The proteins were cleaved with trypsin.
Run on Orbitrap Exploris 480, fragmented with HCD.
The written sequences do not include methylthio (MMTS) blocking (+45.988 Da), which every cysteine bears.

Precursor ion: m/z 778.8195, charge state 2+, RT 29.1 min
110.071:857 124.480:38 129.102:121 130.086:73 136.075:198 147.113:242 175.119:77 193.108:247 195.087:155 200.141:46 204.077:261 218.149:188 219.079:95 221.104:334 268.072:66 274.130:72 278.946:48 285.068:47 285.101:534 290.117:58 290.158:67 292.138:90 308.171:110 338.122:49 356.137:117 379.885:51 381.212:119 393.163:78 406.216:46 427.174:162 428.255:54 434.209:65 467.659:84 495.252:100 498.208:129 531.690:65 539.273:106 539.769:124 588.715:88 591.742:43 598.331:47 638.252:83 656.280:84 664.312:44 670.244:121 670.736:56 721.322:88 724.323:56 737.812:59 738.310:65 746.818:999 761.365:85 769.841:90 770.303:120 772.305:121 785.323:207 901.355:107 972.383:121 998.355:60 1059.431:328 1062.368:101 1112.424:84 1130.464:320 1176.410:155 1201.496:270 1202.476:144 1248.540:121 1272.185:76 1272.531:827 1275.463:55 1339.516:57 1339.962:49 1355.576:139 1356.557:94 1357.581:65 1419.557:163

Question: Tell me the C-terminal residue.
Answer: Lysine, K.

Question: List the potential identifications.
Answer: {"HM[Oxidation]AAASAECQNYAK": "99%"}

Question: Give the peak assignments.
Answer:
immonium H: 110.071
y1-H2O: 129.102
y1-NH3: 130.086
immonium Y: 136.075
y1: 147.113
y2: 218.149
internal-M[Oxidation]A: 219.079
b2-CH4SO: 221.104
b2: 285.101
internal-M[Oxidation]AA: 290.117
b3-CH4SO: 292.138
b3-H2O: 338.122
b3: 356.137
y3: 381.212
b8²⁺: 393.163
b4: 427.174
b5-CH4SO: 434.209
b9²⁺: 467.659
y4: 495.252
b5: 498.208
b10²⁺: 531.690
b11²⁺: 588.715
b7: 656.280
b12²⁺: 670.244
b8-CH4SO: 721.322
parent-CH4SO²⁺: 746.818
parent-NH3²⁺: 770.303
y6: 772.305
b8: 785.323
y7: 901.355
y8: 972.383
y9: 1059.431
b10: 1062.368
b11-CH4SO: 1112.424
y10: 1130.464
b11: 1176.410
y11: 1201.496
y12: 1272.531
y13: 1419.557

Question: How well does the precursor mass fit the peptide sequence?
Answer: Calc. m/z 778.8182, error +1.7 ppm.

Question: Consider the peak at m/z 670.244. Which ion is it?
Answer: That's b12²⁺ at m/z 670.244, in other words the first 12 residues (HMAAASAECQNY), charge 2+.